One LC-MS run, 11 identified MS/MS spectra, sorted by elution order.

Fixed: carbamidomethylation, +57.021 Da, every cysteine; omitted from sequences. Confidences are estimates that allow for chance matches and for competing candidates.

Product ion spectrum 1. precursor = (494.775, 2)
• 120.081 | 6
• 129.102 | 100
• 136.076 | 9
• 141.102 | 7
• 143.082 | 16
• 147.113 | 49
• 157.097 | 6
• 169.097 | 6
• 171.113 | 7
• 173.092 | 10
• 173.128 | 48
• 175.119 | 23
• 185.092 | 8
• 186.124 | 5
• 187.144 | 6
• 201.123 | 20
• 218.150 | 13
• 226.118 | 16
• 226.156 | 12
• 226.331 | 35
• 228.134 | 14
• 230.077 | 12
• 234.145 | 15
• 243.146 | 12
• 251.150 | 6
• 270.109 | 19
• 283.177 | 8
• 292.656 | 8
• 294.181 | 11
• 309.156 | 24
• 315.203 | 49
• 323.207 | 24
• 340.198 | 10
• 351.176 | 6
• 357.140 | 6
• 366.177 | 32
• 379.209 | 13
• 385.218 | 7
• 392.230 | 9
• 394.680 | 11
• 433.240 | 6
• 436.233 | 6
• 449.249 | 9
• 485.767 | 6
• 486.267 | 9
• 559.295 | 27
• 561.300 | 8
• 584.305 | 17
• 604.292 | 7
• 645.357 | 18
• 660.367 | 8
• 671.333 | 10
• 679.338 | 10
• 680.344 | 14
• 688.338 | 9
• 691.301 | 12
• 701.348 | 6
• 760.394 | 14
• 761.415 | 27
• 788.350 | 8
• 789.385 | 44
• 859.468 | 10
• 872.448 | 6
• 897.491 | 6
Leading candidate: VQTVQQASK - 0.99
Peak identities: 129.102 = y1-H2O, 147.113 = y1, 228.134 = b2, 234.145 = y2, 433.240 = y4, 436.233 = y8-H2O^2, 485.767 = p-H2O^2, 561.300 = y5, 660.367 = y6, 761.415 = y7, 872.448 = y8-NH3
Looks chimeric with: AANKTPPKSPGDPAK [z=3] - 143.082 = b2, 218.150 = y2, 315.203 = y3, 385.218 = b4, 486.267 = b5, 584.305 = y6, 671.333 = y7

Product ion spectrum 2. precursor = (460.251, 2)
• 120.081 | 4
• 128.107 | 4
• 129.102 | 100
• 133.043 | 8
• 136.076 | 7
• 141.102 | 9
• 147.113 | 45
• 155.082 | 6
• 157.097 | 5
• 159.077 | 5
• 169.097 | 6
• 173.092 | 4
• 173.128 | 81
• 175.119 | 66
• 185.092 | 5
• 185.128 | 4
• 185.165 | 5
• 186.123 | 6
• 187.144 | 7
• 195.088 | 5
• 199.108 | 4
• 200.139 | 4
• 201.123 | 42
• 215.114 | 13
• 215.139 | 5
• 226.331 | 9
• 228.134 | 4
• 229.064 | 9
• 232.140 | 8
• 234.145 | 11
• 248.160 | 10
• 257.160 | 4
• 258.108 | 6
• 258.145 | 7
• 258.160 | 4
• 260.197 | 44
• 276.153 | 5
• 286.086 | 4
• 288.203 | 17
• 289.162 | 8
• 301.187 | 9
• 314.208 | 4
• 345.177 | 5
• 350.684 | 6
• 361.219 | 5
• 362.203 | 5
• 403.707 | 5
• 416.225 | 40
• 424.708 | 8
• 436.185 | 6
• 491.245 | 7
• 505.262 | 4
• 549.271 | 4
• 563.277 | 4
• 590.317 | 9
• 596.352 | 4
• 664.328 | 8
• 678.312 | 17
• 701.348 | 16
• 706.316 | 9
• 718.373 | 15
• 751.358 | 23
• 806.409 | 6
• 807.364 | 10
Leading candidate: LKEICEK - 0.90 or TVQVEQSK at M+1 - 0.05
Different peptides fit this precursor.
Peak identities for the leading candidate: 129.102 = y1-H2O, 133.043 = Imm-C(cam), 147.113 = y1, 234.145 = b4-NH3^2, 258.145 = y2-H2O, 276.153 = y2, 403.707 = y6^2, 436.185 = y3, 549.271 = y4, 678.312 = y5, 806.409 = y6
Looks chimeric with: APSTSDSVR [z=2] - 169.097 = b2, 175.119 = y1, 361.219 = y3, 563.277 = y5, 664.328 = y6, 751.358 = y7

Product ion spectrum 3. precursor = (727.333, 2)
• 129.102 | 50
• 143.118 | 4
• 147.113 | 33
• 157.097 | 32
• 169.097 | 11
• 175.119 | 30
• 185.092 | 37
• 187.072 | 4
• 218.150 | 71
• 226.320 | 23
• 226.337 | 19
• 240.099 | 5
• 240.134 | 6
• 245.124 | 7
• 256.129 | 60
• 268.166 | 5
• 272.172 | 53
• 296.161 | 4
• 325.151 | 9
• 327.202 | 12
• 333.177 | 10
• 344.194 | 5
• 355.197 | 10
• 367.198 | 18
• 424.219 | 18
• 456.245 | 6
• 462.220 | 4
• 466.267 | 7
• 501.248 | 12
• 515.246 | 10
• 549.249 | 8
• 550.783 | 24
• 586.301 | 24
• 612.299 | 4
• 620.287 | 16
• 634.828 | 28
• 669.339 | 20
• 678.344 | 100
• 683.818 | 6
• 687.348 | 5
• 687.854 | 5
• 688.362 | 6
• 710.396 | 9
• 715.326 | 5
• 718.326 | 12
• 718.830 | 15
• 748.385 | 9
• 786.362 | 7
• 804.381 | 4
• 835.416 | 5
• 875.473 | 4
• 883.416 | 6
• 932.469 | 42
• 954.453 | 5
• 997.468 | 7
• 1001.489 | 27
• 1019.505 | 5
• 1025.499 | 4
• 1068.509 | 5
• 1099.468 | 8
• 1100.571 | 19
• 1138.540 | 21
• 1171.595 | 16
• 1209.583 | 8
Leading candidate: EQQAGHDEGVLDR - 0.90
Peak identities: 175.119 = y1, 240.099 = b2-H2O, 462.220 = y8-NH3^2, 688.362 = y6, 718.326 = p-H2O^2, 718.830 = p-NH3^2, 786.362 = y7-NH3, 997.468 = y9, 1068.509 = y10

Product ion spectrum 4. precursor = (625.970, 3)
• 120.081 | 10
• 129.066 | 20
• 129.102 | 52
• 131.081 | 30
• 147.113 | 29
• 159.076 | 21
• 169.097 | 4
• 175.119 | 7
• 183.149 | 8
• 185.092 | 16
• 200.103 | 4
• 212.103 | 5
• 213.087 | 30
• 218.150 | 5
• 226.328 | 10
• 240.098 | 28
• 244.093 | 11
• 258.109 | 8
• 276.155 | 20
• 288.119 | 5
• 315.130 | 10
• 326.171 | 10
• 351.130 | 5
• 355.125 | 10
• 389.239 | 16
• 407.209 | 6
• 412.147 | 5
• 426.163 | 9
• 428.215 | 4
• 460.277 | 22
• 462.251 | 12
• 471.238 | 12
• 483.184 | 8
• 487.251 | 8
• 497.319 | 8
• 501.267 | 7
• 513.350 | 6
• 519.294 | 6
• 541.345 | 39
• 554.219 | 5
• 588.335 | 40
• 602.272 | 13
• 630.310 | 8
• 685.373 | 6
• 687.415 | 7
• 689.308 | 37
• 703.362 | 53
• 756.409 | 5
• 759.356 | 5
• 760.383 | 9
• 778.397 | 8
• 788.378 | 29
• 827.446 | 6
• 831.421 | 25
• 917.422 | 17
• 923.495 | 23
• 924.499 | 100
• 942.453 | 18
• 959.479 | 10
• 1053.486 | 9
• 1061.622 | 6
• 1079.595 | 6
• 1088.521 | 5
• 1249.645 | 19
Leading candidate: SAEKADSVEQQDGAALEK - 0.99
Peak identities: 129.066 = internal-GA, 129.102 = y1-H2O, 131.081 = a2, 147.113 = y1, 159.076 = b2, 200.103 = internal-GAA, 240.098 = internal-EQ-H2O, 244.093 = internal-QD, 258.109 = internal-EQ, 276.155 = y2, 288.119 = b3, 315.130 = internal-DGAA, 389.239 = y3, 407.209 = y8-H2O^2, 460.277 = y4, 471.238 = y9-H2O^2, 487.251 = b5, 588.335 = y6, 689.308 = b7, 703.362 = y7, 760.383 = a8, 788.378 = b8, 831.421 = y8, 917.422 = b9, 942.453 = y9-NH3, 959.479 = y9, 1088.521 = y10

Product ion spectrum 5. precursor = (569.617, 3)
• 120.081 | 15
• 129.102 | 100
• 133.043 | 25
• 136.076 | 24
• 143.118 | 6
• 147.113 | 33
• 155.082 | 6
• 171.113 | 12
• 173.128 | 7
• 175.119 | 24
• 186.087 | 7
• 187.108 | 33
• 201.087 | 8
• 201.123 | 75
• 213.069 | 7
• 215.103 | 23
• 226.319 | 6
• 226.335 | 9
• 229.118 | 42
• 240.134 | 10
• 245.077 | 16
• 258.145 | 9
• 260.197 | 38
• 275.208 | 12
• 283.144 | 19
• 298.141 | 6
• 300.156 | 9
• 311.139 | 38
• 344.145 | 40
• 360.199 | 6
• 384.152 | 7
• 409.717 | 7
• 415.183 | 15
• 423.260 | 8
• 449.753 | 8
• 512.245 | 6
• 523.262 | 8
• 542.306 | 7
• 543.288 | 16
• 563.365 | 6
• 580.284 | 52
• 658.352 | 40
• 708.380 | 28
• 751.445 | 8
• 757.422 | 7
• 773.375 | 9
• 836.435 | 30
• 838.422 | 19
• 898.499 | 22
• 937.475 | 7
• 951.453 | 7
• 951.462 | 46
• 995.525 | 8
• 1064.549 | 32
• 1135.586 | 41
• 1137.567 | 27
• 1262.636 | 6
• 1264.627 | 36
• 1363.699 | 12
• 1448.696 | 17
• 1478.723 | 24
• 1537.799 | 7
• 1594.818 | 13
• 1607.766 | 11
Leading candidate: VEDVEALDQKGYNAR - 0.99
Peak identities: 136.076 = Imm-Y, 175.119 = y1, 186.087 = internal-NA, 187.108 = internal-DV-CO, 201.087 = internal-EA, 201.123 = a2, 215.103 = internal-DV, 229.118 = b2, 245.077 = internal-ED, 300.156 = internal-VEA, 344.145 = b3, 360.199 = y3, 415.183 = internal-DVEA, 523.262 = y4, 580.284 = y5, 708.380 = y6, 836.435 = y7, 951.462 = y8, 1064.549 = y9, 1135.586 = y10, 1264.627 = y11, 1363.699 = y12, 1478.723 = y13, 1607.766 = y14

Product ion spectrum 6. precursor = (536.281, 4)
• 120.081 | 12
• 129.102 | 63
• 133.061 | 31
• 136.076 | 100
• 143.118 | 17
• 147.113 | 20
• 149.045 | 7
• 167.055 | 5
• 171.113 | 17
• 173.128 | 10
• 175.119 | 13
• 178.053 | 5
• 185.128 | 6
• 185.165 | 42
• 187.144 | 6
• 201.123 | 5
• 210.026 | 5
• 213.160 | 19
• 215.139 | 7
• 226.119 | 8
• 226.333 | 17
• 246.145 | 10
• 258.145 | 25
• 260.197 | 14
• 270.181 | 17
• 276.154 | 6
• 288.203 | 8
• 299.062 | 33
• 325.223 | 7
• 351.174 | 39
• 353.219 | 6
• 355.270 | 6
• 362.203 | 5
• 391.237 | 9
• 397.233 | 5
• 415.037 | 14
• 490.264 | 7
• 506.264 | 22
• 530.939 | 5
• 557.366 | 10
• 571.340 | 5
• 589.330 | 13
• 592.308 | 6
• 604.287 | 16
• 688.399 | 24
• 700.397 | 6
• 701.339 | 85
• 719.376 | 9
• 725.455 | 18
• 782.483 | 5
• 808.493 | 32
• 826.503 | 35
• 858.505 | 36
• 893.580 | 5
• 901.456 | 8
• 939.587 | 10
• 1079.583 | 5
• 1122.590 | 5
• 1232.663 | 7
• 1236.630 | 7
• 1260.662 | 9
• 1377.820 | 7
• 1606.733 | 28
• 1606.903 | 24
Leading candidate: KVSEQKPQATYYNVDMLK - 0.90
Peak identities: 129.102 = y1-H2O, 136.076 = Imm-Y, 147.113 = y1, 260.197 = y2, 391.237 = y3, 490.264 = b9-NH3^2, 506.264 = y4, 700.397 = b6, 719.376 = y6, 1079.583 = b10-H2O, 1232.663 = a11, 1260.662 = b11
Looks chimeric with: GLSLPPACTR [z=2] - 171.113 = b2, 175.119 = y1, 258.145 = b3, 604.287 = y5, 701.339 = y6, 901.456 = y8

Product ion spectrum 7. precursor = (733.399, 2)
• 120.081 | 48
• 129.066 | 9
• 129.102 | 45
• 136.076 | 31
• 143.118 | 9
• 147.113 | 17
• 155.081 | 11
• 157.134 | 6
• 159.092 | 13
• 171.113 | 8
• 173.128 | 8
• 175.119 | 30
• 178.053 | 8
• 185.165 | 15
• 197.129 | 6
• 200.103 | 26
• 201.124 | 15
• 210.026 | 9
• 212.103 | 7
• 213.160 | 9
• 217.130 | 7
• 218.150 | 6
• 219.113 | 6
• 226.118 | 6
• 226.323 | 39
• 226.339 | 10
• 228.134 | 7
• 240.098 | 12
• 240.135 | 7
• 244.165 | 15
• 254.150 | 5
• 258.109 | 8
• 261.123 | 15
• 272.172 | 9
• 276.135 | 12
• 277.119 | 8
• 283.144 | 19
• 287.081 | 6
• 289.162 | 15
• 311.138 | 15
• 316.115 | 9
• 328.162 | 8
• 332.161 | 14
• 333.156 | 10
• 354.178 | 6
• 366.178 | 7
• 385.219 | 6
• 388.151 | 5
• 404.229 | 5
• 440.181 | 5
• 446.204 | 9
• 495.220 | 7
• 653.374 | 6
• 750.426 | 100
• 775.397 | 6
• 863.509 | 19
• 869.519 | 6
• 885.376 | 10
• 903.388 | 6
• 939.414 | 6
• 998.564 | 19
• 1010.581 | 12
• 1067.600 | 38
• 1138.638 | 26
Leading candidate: GAAQAGFLPGPAGVPR - 0.99
Peak identities: 120.081 = Imm-F, 129.066 = b2, 175.119 = y1, 200.103 = b3, 226.118 = internal-GPA, 228.134 = internal-AGV, 254.150 = internal-GVP, 272.172 = y2, 276.135 = internal-AGF, 311.138 = b4-NH3, 328.162 = b4, 653.374 = y7, 750.426 = y8, 863.509 = y9, 1010.581 = y10, 1067.600 = y11, 1138.638 = y12

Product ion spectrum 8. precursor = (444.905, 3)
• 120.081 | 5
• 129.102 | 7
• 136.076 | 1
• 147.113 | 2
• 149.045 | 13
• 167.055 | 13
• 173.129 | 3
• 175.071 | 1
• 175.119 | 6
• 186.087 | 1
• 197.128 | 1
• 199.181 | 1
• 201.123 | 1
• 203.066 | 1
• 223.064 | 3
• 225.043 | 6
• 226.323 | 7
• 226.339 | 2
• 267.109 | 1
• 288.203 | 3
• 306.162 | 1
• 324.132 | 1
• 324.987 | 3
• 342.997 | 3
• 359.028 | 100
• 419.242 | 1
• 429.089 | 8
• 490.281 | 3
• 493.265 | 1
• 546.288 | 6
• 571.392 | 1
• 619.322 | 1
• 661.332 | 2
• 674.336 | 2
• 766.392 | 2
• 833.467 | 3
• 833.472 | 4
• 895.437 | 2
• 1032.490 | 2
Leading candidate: DSLKETIEELR - 0.90
Peak identities: 175.071 = a2, 175.119 = y1, 203.066 = b2, 288.203 = y2, 546.288 = y4, 674.336 = b6
Looks chimeric with: LGEHEFEALMR [z=3] - 306.162 = y2, 419.242 = y3, 490.281 = y4, 619.322 = y5, 766.392 = y6, 895.437 = y7, 1032.490 = y8

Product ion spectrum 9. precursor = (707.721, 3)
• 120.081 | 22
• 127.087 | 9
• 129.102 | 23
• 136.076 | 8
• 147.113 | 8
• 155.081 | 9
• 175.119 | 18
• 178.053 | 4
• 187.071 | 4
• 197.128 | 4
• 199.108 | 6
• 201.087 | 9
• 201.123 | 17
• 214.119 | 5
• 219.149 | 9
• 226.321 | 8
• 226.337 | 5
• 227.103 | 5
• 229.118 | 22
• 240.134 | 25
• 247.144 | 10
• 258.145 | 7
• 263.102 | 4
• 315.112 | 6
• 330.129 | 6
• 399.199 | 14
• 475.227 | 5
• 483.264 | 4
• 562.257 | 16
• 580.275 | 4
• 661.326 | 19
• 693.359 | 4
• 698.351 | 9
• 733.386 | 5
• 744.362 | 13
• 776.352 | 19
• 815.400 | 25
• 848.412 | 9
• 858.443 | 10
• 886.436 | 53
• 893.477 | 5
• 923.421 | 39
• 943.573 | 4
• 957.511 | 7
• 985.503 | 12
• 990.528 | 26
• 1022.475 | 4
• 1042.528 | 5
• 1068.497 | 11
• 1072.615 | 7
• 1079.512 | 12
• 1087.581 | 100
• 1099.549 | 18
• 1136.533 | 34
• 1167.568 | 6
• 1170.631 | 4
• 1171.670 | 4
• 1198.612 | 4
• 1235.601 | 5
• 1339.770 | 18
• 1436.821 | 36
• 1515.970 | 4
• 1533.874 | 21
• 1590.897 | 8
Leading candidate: GTVLCGPPPAVENASLVGVRK - 0.90
Peak identities: 129.102 = y1-H2O, 147.113 = y1, 240.134 = b3-H2O, 258.145 = b3, 943.573 = y9, 1072.615 = y10, 1171.670 = y11, 1339.770 = y13, 1436.821 = y14, 1533.874 = y15, 1590.897 = y16
Looks chimeric with: RGTGGVDTAAVGGVFDVSNADR [z=3] - 175.119 = y1, 475.227 = y4, 562.257 = y5, 661.326 = y6, 744.362 = b8, 776.352 = y7, 815.400 = b9, 886.436 = b10, 923.421 = y8, 985.503 = b11, 1042.528 = b12, 1079.512 = y10, 1099.549 = b13, 1136.533 = y11, 1198.612 = b14, 1235.601 = y12

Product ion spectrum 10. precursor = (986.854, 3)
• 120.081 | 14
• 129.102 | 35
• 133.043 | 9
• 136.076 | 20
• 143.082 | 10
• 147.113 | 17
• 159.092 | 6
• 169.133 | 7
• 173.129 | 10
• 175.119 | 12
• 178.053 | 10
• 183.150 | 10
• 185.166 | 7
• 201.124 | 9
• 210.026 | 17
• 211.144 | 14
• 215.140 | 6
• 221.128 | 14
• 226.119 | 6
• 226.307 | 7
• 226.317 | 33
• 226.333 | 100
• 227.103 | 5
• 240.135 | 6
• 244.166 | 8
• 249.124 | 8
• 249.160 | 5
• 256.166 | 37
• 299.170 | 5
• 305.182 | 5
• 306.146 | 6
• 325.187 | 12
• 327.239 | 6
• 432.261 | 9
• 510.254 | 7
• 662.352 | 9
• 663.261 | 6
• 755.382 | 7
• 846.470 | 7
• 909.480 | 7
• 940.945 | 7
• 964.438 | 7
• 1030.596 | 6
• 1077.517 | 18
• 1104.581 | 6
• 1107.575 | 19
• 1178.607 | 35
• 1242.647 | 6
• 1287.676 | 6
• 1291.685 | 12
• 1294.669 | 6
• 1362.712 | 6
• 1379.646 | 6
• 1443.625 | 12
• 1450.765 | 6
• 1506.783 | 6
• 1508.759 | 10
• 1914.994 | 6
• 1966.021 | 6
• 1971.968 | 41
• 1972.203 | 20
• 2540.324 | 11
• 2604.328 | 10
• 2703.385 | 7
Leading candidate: AALVGGTTM[Oxidation]IIGHVLPDKETSLVEAYEK - 0.90
Peak identities: 129.102 = y1-H2O, 136.076 = Imm-Y, 143.082 = b2, 147.113 = y1, 256.166 = b3, 510.254 = y4, 1508.759 = y13, 1914.994 = y17, 2540.324 = y24-CH4SO, 2604.328 = y24, 2703.385 = y25

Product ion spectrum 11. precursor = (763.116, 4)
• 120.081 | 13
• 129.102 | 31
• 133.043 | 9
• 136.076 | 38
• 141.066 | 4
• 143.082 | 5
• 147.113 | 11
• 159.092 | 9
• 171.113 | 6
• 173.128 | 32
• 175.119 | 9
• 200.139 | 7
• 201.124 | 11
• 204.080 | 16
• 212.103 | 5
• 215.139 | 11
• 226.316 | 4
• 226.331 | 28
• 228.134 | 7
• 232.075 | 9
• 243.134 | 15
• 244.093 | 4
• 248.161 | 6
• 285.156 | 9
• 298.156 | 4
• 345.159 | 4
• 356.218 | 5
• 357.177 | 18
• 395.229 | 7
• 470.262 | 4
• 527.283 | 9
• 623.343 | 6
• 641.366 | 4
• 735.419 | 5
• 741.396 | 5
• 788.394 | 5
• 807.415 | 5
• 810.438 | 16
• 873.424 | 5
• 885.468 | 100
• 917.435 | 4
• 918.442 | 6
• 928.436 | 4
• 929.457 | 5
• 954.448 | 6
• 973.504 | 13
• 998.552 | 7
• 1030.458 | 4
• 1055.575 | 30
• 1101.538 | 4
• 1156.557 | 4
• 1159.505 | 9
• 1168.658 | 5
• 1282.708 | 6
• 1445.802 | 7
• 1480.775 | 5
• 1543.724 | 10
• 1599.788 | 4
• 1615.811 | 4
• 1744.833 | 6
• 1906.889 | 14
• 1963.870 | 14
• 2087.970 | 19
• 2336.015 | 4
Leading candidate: CALDLRDGEEPAKEYTDIYSTNIFTK - 0.90
Peak identities: 120.081 = Imm-F, 129.102 = y1-H2O, 133.043 = a1, 136.076 = Imm-Y, 147.113 = y1, 204.080 = a2, 232.075 = b2, 248.161 = y2, 345.159 = b3, 395.229 = y3, 810.438 = y7, 973.504 = y8, 1030.458 = b9, 1159.505 = b10, 1963.870 = b17
Looks chimeric with: LENLGIPEEELLR [z=2] - 175.119 = y1, 243.134 = b2, 357.177 = b3, 470.262 = b4, 527.283 = b5, 885.468 = y7, 998.552 = y8, 1055.575 = y9, 1168.658 = y10, 1282.708 = y11

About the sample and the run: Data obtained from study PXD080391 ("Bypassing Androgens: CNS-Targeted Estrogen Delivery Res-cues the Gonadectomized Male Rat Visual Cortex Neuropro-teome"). The sample was taken from Rattus norvegicus. Experimental condition: strain: Brown Norway; material: visual cortex. Cleaved with trypsin. MS/MS acquired on Orbitrap Exploris 480.